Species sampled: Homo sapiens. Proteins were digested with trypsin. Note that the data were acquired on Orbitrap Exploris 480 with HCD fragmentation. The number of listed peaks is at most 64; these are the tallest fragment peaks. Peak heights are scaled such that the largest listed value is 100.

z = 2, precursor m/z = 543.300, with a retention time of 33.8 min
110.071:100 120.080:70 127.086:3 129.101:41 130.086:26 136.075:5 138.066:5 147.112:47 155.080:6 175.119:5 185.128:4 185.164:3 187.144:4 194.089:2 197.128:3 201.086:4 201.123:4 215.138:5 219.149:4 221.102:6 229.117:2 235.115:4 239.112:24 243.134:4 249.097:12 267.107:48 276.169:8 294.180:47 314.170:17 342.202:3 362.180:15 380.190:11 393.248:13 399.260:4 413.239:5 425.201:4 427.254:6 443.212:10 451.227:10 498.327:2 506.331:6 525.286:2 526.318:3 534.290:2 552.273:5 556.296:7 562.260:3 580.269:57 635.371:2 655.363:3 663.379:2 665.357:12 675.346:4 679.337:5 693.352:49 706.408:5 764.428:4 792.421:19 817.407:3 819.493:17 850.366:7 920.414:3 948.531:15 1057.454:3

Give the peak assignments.
immonium H (110.071), immonium F (120.080), y1-18 (129.101), y1-17 (130.086), y1 (147.112), int. LA (185.128), int. AE (201.086), int. EL-28 (215.138), a2 (239.112), int. EL (243.134), b2-18 (249.097), b2 (267.107), y2-18 (276.169), y2 (294.180), int. ELA (314.170), int. EIV (342.202), b3-18 (362.180), b3 (380.190), y3 (393.248), int. AEIV (413.239), int. LAEI (427.254), int. ELAE (443.212), b4 (451.227), y4 (506.331), parent-18^2 (534.290), a5 (552.273), b5-18 (562.260), b5 (580.269), y5 (635.371), a6 (665.357), b6-18 (675.346), b6 (693.352), y6 (706.408), a7 (764.428), b7 (792.421), y7 (819.493), y8 (948.531)

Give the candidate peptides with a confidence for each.
HELAEIVFK (very strong)

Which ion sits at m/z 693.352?
The m/z 693.352 peak is b6, meaning the first 6 residues (HELAEI), charge 1+.

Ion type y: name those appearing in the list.
y1, y2, y3, y4, y5, y6, y7 and y8.

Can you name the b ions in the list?
b2, b3, b4, b5, b6 and b7.

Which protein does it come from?
Small ribosomal subunit protein uS17m (MRPS17, Q9Y2R5), residues 79 to 87.